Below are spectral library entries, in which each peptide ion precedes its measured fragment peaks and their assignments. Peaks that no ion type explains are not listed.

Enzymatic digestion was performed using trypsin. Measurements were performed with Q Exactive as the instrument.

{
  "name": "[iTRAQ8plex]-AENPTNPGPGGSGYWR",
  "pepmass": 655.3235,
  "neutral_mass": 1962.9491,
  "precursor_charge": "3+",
  "mass": [127.087,155.081,158.092,159.092,175.119,212.103,295.140,313.150,344.168,348.251,376.245,440.209,477.294,505.288,517.246,581.280,591.333,619.330,725.331,782.360,799.421,817.416,879.405,931.469,936.431,1033.485,1147.512],
  "I": [150,192,37,62,201,119,127,45,46,34,397,201,50,336,115,49,41,999,151,322,138,59,519,157,303,552,66],
  "ion": ["internal PG-CO","internal PG","y1-NH3","Imm-W","y1","internal NP","internal NPT-H2O","internal NPT","y2-NH3","a1","b1","y8++","a2","b2","y10++","y4","a3","b3","y6","y7","b5-H2O","b5","y8","b6","y9","y10","y11"]
}
Match probability: 0.99

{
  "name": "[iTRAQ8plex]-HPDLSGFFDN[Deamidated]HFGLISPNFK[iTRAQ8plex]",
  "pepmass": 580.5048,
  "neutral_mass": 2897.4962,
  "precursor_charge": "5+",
  "mass": [110.071,167.081,184.107,185.092,201.123,212.102,213.087,221.637,299.694,326.169,327.676,384.218,396.728,405.241,413.200,414.271,418.726,427.735,442.266,447.241,451.312,456.247,524.917,529.782,592.945,598.381,630.642,654.341,660.825,695.400,712.418,718.342,786.863,792.442,888.906,945.455],
  "I": [526,101,56,118,75,226,452,159,65,75,678,194,190,90,49,281,80,118,999,143,747,156,211,100,392,324,115,69,129,187,86,105,83,65,76,67],
  "ion": ["Imm-H","internal SP-H2O","internal PN-CO","internal SP","internal LS","internal PN","internal PD","b1++","y2++","internal PDL","b3++","b4++","y4-NH3++","y4++","internal PDLS","a1","b5-H2O++","b5++","b1","b6-H2O++","y1","b6++","b11+++","b7++","b13+++","y2","b14+++","b3","b9++","y3-NH3","y3","b10++","b11++","y4-NH3","b13++","b14++"]
}
Match probability: 0.98

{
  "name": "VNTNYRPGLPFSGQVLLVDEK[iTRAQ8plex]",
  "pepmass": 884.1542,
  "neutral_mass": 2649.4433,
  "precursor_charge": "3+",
  "mass": [101.071,136.075,145.060,155.081,185.164,186.087,197.092,199.180,213.159,214.118,216.097,217.133,227.175,245.128,268.165,273.118,332.159,451.313,517.239,562.345,580.356,616.310,695.382,702.364,748.370,757.876,766.384,794.450,815.928,907.535,987.534,998.494,1015.529,1020.620,1119.691,1231.651,1259.650,1403.704,1531.744],
  "I": [190,128,136,102,240,201,129,182,207,317,196,344,162,337,94,176,205,698,372,159,772,206,999,112,438,164,195,906,118,543,476,141,851,413,108,143,153,139,131],
  "ion": ["Imm-Q","Imm-Y","internal SG","internal PG","internal VL-CO","internal GQ","b2-NH3","internal LL-CO","internal VL","b2","internal NT","internal PF-CO","internal LL","internal PF","internal PGL","internal SGQ","internal PFS","y1","internal PFSGQ","y2-H2O","y2","internal PFSGQV","y3","b13++","b6","b14-NH3++","b14++","y4","b15++","y5","a9","b9-NH3","b9","y6","y7","a11","b11","b13","b14"]
}
Match probability: 0.99